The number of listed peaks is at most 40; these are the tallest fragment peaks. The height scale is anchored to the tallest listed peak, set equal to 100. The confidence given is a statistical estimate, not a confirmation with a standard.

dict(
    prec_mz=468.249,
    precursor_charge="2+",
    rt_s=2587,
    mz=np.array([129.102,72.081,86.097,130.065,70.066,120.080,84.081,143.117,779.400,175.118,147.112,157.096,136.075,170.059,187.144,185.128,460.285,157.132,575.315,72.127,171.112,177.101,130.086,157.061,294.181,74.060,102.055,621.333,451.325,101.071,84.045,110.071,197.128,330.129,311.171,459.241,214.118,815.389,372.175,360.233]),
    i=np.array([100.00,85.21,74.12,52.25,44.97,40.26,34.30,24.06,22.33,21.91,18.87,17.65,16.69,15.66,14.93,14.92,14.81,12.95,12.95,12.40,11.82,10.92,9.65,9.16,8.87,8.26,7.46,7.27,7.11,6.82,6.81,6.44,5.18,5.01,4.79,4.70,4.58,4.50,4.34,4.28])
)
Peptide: GVGFDTALR - almost certain, 99%
Chemical formula: C41H66N12O13; Intensity explained: 55%; Bond coverage: 5 of 8; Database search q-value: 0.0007; Protein match: Carboxypeptidase regulatory-like domain-containing protein (NITMOv2_3746, A0A0K2GHM8); Species: Nitrospira moscoviensis; Order not fixed by the main ion series: G1-V2, T6-L8
Peak labels: y1 at 175.118, y4 at 460.285, y5 at 575.315, y7 at 779.400, b2 at 157.096, b3 at 214.118, a2 at 129.102, precursor-H2O++ at 459.241, int(AL-CO) at 157.132, int(AL) at 185.128, imm(V) at 72.081, imm(T) at 74.060, imm(L/I) at 86.097, imm(F) at 120.080

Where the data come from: The sample was prepared from Nitrospira moscoviensis. Sample details: run type: fraction series; strain: M-1; genome: NZ_CP011801.1; material: cells; medium: NOB mineral salts medium with nitrite; setting: membrane bioreactor, steady state; extract: soluble protein fraction, high pH reversed-phase fractionated; fraction: high pH fraction 3. For digestion, trypsin was used. Data were collected on Q Exactive.